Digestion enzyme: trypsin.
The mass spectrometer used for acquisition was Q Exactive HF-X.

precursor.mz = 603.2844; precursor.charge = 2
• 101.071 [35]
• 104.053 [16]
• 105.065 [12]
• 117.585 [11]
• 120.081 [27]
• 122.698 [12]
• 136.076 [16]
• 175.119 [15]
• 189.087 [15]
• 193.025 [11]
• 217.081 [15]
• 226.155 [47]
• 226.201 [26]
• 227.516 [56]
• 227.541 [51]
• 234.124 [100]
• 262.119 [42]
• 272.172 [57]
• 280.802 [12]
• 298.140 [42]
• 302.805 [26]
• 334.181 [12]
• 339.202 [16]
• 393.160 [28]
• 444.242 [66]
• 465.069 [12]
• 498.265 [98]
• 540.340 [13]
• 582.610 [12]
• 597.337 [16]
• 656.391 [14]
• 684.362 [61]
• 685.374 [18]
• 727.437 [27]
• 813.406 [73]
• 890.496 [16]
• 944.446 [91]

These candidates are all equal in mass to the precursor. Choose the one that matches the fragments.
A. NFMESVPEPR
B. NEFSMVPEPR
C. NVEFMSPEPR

NFMESVPEPR, listed as A.

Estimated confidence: near certain, 99%
Peak annotations: y1 +R = 175.119, y2 +P = 272.172, y4 +PE = 498.265, y5 +V = 597.337, y6 +S = 684.362, y7 +E = 813.406, y8 +M = 944.446, b2 +NF = 262.119, b3 +M = 393.160, a2 = 234.124, internal ES-CO = 189.087, internal ES = 217.081, imm(M) = 104.053, imm(F) = 120.081